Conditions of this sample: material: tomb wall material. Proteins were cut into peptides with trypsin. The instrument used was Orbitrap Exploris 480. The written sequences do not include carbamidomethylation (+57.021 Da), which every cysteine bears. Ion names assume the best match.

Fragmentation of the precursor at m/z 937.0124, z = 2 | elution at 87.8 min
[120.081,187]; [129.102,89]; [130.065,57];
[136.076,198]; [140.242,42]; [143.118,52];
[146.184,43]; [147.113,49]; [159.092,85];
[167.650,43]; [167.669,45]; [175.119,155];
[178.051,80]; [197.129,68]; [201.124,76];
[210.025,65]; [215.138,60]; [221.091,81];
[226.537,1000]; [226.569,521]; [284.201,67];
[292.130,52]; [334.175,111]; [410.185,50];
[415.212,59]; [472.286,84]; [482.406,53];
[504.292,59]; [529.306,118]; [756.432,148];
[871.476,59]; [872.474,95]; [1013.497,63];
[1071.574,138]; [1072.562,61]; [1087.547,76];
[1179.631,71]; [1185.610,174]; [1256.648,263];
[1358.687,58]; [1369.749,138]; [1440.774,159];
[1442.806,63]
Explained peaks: 136.08: immonium Y; 175.12: y1; 221.09: b2; 334.18: b3; 472.29: y4; 529.31: y5; 756.43: y7; 1071.57: y10; 1185.61: y11; 1256.65: y12; 1369.75: y13; 1440.77: y14
Leading candidate: YGLVALANSLDQVGPVTR
ID confidence: firm, 99%
Close rivals: none
Modified residues: none; Theoretical neutral mass: 1872.0105 Da; Intensity explained: 34%; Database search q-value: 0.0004; Neutral mass: 1872.010 Da